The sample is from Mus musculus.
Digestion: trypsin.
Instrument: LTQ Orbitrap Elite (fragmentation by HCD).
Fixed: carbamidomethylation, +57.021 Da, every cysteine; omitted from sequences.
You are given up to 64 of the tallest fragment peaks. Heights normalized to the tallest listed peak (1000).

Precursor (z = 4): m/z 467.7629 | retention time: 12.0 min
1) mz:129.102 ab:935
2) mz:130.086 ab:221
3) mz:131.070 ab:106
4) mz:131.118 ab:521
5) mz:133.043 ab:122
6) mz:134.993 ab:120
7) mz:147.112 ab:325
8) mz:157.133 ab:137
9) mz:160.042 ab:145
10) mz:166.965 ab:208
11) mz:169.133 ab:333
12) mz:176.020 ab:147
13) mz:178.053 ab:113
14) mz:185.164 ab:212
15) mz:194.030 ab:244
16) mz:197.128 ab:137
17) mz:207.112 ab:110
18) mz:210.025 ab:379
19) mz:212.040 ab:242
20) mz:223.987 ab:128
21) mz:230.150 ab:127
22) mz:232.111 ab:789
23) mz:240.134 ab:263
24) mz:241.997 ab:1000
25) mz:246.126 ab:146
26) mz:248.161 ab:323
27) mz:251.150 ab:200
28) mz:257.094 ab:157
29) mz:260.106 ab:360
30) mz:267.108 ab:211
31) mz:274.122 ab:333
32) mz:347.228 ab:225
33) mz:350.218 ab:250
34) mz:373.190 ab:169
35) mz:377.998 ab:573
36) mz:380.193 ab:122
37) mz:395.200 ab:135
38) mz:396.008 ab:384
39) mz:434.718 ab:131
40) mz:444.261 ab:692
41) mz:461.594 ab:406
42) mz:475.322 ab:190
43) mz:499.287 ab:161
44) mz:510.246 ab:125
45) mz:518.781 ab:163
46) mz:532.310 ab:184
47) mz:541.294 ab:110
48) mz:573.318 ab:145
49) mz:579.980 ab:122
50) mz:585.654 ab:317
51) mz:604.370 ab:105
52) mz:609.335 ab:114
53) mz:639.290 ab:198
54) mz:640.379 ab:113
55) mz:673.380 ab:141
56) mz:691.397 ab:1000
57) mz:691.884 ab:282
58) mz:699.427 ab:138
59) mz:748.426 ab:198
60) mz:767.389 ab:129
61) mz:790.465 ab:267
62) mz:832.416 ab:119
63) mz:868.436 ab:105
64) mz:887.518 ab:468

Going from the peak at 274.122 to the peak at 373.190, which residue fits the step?
Subtraction gives 99.068, which matches the residue mass of valine (V) (99.068).

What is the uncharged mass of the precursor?
1867.022 Da, i.e. (m/z − 1.00728) × 4.

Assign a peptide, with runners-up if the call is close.
LCVLHEKTPVSEKVTK (0.99)

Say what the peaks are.
147.112 = y1 +K, 248.161 = y2 +T, 347.228 = y3 +V, 475.322 = y4 +K, 604.370 = y5 +E, 691.397 = y6 +S, 790.465 = y7 +V, 887.518 = y8 +P, 444.261 = y8^2, 691.884 = y12^2, 461.594 = y12^3, 748.426 = y13^2 +L, 499.287 = y13^3, 532.310 = y14^3 +V, 585.654 = y15^3 +C, 274.122 = b2 +LC, 373.190 = b3 +V, 129.102 = y1-H2O, 130.086 = y1-NH3, 230.150 = y2-H2O, 246.126 = a2, 350.218 = internal VLH, 380.193 = internal LHE, 395.200 = internal HEK, 510.246 = internal CVLH, 541.294 = internal PVSEK, 133.043 = imm C(cam)

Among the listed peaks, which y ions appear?
y1, y2, y3, y4, y5, y6, y7, y8, y12, y13, y14 and y15.